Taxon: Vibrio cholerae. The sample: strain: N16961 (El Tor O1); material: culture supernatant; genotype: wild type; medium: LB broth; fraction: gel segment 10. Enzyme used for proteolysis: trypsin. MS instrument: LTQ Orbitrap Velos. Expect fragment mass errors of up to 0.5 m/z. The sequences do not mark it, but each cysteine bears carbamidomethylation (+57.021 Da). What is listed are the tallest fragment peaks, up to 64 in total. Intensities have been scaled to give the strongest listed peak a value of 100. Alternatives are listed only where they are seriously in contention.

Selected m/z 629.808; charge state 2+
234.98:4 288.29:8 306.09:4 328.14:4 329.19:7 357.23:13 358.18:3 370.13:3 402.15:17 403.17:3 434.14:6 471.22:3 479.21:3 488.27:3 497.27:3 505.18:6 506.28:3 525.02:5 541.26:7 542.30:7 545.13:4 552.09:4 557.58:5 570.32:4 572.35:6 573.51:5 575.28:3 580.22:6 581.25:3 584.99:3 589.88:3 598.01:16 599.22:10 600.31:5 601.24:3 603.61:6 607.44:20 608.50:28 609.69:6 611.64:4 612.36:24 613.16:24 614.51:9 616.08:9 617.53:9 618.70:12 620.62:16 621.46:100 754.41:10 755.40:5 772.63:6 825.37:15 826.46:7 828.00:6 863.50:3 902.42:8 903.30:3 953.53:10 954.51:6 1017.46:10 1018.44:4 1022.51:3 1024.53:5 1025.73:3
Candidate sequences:
1) M[Oxidation]SAQAEPGNPLK (confidence 99%)
Calculated monoisotopic mass: 1257.6023 Da | Taxon: Vibrio cholerae | Residues the ladder does not order: M1-S2, E6-G8, P10-K12
Ions assigned:
357.23: y3
471.22: y4
754.41: y7
825.37: y8
953.53: y9
1024.53: y10
234.98: b2
306.09: b3
434.14: b4
505.18: b5
902.42: b9
488.27: b5-NH3
620.62: precursor-H2O++
358.18: y3 iso1
506.28: b5 iso1
755.40: y7 iso1
826.46: y8 iso1
903.30: b9 iso1
954.51: y9 iso1